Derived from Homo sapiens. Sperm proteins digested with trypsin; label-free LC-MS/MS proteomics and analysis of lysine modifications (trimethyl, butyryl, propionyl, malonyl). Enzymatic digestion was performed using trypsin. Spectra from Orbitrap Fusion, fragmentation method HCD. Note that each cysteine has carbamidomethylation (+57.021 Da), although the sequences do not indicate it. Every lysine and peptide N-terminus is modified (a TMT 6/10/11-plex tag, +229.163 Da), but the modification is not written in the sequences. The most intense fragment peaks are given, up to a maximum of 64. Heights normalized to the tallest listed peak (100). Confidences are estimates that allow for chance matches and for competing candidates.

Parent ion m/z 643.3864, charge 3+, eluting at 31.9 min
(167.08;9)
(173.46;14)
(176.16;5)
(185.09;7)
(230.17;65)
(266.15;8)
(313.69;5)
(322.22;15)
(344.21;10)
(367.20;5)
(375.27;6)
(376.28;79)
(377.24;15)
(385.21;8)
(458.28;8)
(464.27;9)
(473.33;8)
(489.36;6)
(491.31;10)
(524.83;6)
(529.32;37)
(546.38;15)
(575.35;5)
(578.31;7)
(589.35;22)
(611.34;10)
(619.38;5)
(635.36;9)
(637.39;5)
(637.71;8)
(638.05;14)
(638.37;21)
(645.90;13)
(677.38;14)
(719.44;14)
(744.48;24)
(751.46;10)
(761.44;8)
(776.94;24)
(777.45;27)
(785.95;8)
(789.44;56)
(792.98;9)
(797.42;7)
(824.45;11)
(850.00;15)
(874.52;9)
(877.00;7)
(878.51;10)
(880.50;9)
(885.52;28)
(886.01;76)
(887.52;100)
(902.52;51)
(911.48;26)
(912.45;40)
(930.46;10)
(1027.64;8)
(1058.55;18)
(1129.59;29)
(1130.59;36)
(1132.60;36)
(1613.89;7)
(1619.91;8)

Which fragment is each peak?
376.28 y1 +K, 491.31 y2 +D, 638.37 y3 +F, 751.46 y4 +I, 880.50 y5 +E, 619.38 y6^2 +K, 792.98 y9^2 +FSI, 344.21 b1 +N, 578.31 b3 +FS, 524.83 b5^2 +IK, 589.35 b6^2 +E, 645.90 b7^2 +I, 719.44 b8^2 +F, 776.94 b9^2 +D, 637.39 p-H2O^3, 637.71 p-NH3^3, 230.17 cleaved tag, 638.05 p-NH3^3 isotope, 777.45 b9^2 isotope

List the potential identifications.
{"NFSIKEIFDK": 0.99}

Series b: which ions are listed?
b1, b3, b5, b6, b7, b8 and b9.

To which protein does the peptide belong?
Bifunctional epoxide hydrolase 2 (EPHX2, P34913), residues 85 to 94.